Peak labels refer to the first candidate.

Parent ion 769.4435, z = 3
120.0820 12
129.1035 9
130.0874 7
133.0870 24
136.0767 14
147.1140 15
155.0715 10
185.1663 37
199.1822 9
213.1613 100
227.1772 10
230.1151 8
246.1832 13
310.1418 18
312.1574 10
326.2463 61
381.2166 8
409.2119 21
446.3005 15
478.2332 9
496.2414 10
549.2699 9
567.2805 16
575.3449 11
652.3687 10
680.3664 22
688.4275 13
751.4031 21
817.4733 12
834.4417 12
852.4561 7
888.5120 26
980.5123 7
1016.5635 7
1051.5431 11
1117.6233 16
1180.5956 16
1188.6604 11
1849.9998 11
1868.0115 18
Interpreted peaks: 147.1140 -> y1 | 246.1832 -> y2 | 446.3005 -> y4 | 575.3449 -> y5 | 688.4275 -> y6 | 817.4733 -> y7 | 888.5120 -> y8 | 1016.5635 -> y9 | 1117.6233 -> y10 | 1188.6604 -> y11 | 1868.0115 -> y18 | 213.1613 -> b2 | 326.2463 -> b3 | 129.1035 -> y1-18 | 130.0874 -> y1-17 | 1849.9998 -> y18-18 | 185.1663 -> a2 | 199.1822 -> LL-28 internal | 227.1772 -> LL internal | 230.1151 -> TQ internal | 310.1418 -> PPD internal | 312.1574 -> PDV internal | 409.2119 -> PPDV internal | 496.2414 -> PPDVS internal | 567.2805 -> PPDVSA internal
Putative IDs:
* VLLLPPDVSALATQAEIESIVK, very high
Modifications: none; Share of listed intensity explained: 72%; Backbone bonds with an ion: 13 of 21; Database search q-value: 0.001; Organism: Homo sapiens; Observed mass: 2305.309 Da; Order not fixed by the main ion series: V1-L2, P5-L11, S19-I20

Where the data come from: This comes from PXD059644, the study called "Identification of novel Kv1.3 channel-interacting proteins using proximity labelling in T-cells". The biological source of the sample is Homo sapiens. Digestion: trypsin. Data acquired on Q Exactive. Peaks come from MaxQuant's processed lists, in which most multiply charged fragments are given as 1+.